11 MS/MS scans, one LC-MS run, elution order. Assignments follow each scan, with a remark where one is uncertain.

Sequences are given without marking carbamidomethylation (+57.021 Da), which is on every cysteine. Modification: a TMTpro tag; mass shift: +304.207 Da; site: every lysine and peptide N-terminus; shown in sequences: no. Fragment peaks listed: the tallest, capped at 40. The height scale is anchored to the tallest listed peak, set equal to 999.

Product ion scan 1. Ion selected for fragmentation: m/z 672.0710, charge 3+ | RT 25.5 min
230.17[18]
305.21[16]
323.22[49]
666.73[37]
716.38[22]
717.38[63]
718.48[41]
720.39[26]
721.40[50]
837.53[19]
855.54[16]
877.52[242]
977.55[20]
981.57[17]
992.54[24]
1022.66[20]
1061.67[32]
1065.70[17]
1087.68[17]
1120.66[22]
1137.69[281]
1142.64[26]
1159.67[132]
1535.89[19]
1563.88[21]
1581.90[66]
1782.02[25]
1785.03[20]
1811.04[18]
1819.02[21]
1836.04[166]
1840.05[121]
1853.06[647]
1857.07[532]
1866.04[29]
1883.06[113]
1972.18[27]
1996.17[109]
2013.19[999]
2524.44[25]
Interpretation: RKEDHPGIK and a sodium ion in place of a proton (+21.982 Da), position not fixed by the fragments
Certainty: 0.40
Alternative assignments: another sequence or form (0.60)
Measured neutral mass: 2013.191 Da
Fragment ions: 305.21: tag ion; 718.48: y4; 855.54: y5; 992.54: y6; 1022.66: b3; 1142.64: b4-17; 1159.67: b4; 1535.89: y8-18; 1563.88: b8

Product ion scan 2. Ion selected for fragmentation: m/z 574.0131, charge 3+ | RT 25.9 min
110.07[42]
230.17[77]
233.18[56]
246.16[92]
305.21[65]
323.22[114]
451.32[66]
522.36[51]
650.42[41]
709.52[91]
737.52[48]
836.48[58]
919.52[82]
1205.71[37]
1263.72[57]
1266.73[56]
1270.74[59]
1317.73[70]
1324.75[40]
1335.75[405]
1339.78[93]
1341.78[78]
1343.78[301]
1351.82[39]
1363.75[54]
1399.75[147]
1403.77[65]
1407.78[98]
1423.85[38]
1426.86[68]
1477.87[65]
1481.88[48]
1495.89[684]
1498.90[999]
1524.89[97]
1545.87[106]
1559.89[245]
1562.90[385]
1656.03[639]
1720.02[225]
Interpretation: KM(+15.99)GEQAK
Certainty: 0.90
Alternative assignments: none
Chemical formula: C56[13C]21H133N13[15N]6O21S; Bond coverage: 5 of 6; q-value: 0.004; Measured neutral mass: 1719.017 Da; Order not fixed by the main ion series: G3-E4
Fragment ions: 305.21: tag ion; 451.32: y1; 522.36: y2; 650.42: y3; 709.52: a1; 737.52: b1; 836.48: y5; 919.52: y6-64; 1205.71: b6-64; 1720.02: prec

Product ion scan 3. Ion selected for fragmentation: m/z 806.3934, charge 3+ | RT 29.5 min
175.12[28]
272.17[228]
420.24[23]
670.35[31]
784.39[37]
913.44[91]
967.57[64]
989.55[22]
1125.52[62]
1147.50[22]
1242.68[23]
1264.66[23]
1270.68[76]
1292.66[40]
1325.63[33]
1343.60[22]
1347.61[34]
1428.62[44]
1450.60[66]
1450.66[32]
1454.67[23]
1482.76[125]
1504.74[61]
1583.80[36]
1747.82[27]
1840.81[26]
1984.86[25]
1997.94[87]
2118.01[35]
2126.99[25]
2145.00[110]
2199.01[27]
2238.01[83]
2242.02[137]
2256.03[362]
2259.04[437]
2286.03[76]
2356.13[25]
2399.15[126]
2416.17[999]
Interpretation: DKDSSEPDENPATEPR, carrying a sodium ion in place of a proton (+21.982 Da) at an undetermined site
Certainty: 0.90
Alternative assignments: none
Species: Rattus norvegicus; Measured neutral mass: 2416.158 Da
Fragment ions: 175.12: y1; 272.17: y2; 420.24: b1; 670.35: y6; 784.39: y7; 913.44: y8; 989.55: b3; 1125.52: y10; 1264.66: a6; 1292.66: b6; 1428.62: y13; 1504.74: b8; 1747.82: b10; 1997.94: y15

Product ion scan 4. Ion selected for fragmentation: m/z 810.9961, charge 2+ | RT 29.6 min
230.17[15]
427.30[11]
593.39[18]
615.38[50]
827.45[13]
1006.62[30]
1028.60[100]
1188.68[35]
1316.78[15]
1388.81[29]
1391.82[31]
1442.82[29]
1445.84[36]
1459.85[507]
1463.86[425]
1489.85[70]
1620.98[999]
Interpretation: GKPDAAK with a sodium ion in place of a proton (+21.982 Da) (unlocalised)
Certainty: 0.40
Alternative assignments: another sequence or form (0.60)
Measured neutral mass: 1619.978 Da
Fragment ions: 593.39: y3; 827.45: y5; 1028.60: b4; 1620.98: prec

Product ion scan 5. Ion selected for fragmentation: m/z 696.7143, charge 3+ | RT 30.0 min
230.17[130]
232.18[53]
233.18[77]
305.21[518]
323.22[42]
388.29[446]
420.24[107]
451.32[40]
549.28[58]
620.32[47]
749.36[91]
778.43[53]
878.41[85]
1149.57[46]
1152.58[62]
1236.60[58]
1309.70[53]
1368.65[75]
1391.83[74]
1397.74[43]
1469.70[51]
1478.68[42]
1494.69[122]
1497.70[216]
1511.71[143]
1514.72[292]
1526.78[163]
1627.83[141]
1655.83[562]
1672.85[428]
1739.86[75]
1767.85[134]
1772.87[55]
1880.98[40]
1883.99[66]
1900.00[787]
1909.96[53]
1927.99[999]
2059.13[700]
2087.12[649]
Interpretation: DEAEEKSEE(-18.01)K
Certainty: 0.25
Alternative assignments: DEAEEKSE(-18.01)EK (0.10); another sequence or form (0.65)
The site of the modification is ambiguous.
Measured neutral mass: 2087.121 Da
Fragment ions (first sequence): 305.21: tag ion; 420.24: b1; 451.32: y1; 549.28: b2; 620.32: b3; 749.36: b4; 778.43: y4; 878.41: b5; 1397.74: b7; 1526.78: b8

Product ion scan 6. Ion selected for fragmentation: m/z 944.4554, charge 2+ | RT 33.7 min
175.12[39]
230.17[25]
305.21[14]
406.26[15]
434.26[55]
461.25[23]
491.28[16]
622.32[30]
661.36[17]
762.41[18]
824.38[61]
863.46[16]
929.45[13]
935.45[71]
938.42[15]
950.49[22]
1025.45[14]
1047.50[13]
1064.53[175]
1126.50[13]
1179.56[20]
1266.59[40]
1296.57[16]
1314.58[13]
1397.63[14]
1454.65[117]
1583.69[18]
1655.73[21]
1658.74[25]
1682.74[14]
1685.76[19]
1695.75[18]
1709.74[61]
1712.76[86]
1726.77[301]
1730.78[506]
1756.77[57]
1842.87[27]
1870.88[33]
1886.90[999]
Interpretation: EGMSN(+0.98)NSTTSISQAR
Certainty: 0.99
Alternative assignments: none
Chemical formula: C68[13C]7H127N21[15N]2O31S; Bond coverage: 12 of 14; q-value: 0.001; Species: Rattus norvegicus; Measured neutral mass: 1886.896 Da; Order not fixed by the main ion series: S12-A14
Fragment ions: 175.12: y1; 305.21: tag ion; 406.26: a1; 434.26: b1; 461.25: y4; 491.28: b2; 622.32: b3; 661.36: y6; 762.41: y7; 824.38: b5; 863.46: y8; 935.45: prec-18^2; 938.42: b6; 950.49: y9; 1025.45: b7; 1047.50: y10-17; 1064.53: y10; 1126.50: b8; 1179.56: y11; 1266.59: y12; 1296.57: b10-18; 1314.58: b10; 1397.63: y13; 1454.65: y14

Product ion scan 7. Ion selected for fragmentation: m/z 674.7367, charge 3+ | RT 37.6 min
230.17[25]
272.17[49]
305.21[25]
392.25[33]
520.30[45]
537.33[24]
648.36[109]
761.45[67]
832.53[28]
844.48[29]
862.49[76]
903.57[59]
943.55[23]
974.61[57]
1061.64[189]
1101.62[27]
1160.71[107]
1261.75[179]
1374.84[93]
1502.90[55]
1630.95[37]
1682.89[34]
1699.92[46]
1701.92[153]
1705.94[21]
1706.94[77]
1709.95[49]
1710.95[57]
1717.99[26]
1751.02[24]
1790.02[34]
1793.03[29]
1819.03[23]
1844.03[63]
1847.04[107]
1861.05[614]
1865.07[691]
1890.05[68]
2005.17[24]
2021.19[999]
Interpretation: SQQLTVSAAQKPR
Certainty: 0.99
Alternative assignments: none
Chemical formula: C75[13C]14H154N22[15N]4O26; Bond coverage: 10 of 12; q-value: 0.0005; Species: Rattus norvegicus; Measured neutral mass: 2021.188 Da; Order not fixed by the main ion series: Q10-K11, P12-R13
Fragment ions: 272.17: y2; 305.21: tag ion; 392.25: b1; 520.30: b2; 648.36: b3; 761.45: b4; 832.53: y4; 844.48: b5-18; 862.49: b5; 903.57: y5; 943.55: b6-18; 974.61: y6; 1061.64: y7; 1101.62: b8-18; 1160.71: y8; 1261.75: y9; 1374.84: y10; 1502.90: y11; 1630.95: y12; 1751.02: b11

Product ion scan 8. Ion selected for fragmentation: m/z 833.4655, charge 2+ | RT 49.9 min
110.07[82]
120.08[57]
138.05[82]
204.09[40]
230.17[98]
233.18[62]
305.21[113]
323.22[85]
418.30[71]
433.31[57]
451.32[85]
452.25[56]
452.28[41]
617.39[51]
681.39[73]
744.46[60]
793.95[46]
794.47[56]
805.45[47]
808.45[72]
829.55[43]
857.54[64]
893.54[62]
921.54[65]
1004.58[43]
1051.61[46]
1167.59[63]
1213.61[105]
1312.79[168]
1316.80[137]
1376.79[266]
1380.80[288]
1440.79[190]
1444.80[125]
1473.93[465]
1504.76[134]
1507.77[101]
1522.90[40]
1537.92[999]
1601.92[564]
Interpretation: M(+15.99)VGTVIM(+31.99)MK
Certainty: 0.20
Alternative assignments: M(+15.99)VGTVIMM(+31.99)K (0.20); another sequence or form (0.60)
The site of the modification is ambiguous.
Measured neutral mass: 1664.916 Da
Fragment ions (first sequence): 305.21: tag ion; 433.31: y1-18; 451.32: y1; 452.25: b1; 744.46: b5-64; 808.45: b5; 857.54: b6-64; 893.54: a6; 921.54: b6

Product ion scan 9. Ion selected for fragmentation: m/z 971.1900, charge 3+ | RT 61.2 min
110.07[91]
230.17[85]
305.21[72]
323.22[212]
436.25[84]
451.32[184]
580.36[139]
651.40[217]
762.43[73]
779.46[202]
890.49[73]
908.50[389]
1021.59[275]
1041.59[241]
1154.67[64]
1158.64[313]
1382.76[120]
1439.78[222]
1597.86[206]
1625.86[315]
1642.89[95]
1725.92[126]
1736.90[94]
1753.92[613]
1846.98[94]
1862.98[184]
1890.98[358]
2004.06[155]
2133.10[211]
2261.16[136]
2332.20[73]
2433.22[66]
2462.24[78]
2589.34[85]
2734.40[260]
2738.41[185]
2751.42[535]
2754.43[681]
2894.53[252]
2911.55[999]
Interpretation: FRYHLGNDIILFTTDGAAEK + a sodium ion in place of a proton (+21.982 Da) (site open)
Certainty: 0.40
Alternative assignments: another sequence or form (0.60)
Measured neutral mass: 2910.548 Da
Fragment ions: 110.07: Imm-H; 305.21: tag ion; 451.32: y1; 580.36: y2; 651.40: y3; 762.43: y5-17; 779.46: y5; 890.49: b4-18; 908.50: b4; 1021.59: b5; 1890.98: y15; 2004.06: y16; 2133.10: b15; 2261.16: b17; 2332.20: b18; 2911.55: prec

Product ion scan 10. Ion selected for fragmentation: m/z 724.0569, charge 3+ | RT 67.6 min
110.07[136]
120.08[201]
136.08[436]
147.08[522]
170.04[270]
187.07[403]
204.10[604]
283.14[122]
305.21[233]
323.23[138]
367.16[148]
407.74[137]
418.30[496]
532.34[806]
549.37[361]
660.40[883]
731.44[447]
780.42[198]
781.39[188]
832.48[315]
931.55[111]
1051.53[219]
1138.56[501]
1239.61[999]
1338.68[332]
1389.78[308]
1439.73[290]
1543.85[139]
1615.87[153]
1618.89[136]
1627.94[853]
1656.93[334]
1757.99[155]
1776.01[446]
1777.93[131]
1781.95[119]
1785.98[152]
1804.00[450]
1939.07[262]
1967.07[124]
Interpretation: LNQATVTSNRPGLFYGQ
Certainty: 0.99
Alternative assignments: none
Chemical formula: C90[13C]7H153N25[15N]2O29; Bond coverage: 14 of 16; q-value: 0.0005; Species: Rattus norvegicus; Measured neutral mass: 2169.149 Da; Order not fixed by the main ion series: N9-R10, P11-G12
Fragment ions: 120.08: Imm-F; 136.08: Imm-Y; 147.08: y1; 187.07: y2-17; 204.10: y2; 305.21: tag ion; 367.16: y3; 418.30: b1; 532.34: b2; 660.40: b3; 731.44: b4; 781.39: y7; 832.48: b5; 931.55: b6; 1051.53: y9; 1138.56: y10; 1239.61: y11; 1338.68: y12; 1389.78: b10; 1439.73: y13; 1543.85: b12; 1656.93: b13; 1776.01: a14; 1785.98: b14-18; 1804.00: b14; 1939.07: a15; 1967.07: b15

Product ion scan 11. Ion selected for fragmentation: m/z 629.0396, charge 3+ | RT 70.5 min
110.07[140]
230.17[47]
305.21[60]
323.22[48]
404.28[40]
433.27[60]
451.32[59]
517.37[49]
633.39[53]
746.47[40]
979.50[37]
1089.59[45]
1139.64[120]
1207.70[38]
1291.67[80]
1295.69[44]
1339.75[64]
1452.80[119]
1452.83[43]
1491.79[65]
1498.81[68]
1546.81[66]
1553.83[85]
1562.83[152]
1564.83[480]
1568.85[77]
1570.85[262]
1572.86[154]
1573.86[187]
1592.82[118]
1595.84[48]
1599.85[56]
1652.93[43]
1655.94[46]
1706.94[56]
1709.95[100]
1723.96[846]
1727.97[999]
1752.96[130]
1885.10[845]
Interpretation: QLSLPLQEAQK with a sodium ion in place of a proton (+21.982 Da); the site is not settled
Certainty: 0.30
Alternative assignments: another sequence or form (0.70)
Measured neutral mass: 1884.097 Da
Fragment ions: 305.21: tag ion; 433.27: b1; 451.32: y1; 633.39: b3; 746.47: b4; 1139.64: y7; 1339.75: y9; 1452.83: y10; 1885.10: prec

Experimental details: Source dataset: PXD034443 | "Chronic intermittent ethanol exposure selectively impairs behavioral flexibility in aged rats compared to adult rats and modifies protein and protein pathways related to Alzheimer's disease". Derived from Rattus norvegicus. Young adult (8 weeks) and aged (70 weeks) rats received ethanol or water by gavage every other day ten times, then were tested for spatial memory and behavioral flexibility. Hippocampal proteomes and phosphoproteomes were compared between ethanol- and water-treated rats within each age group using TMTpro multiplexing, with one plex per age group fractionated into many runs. Experimental condition: material: hippocampus; time: aged (70 weeks old at start); tmt mix: ethanol gavage and water gavage rats; fraction: 10. Protease used: trypsin. MS instrument: Q Exactive HF.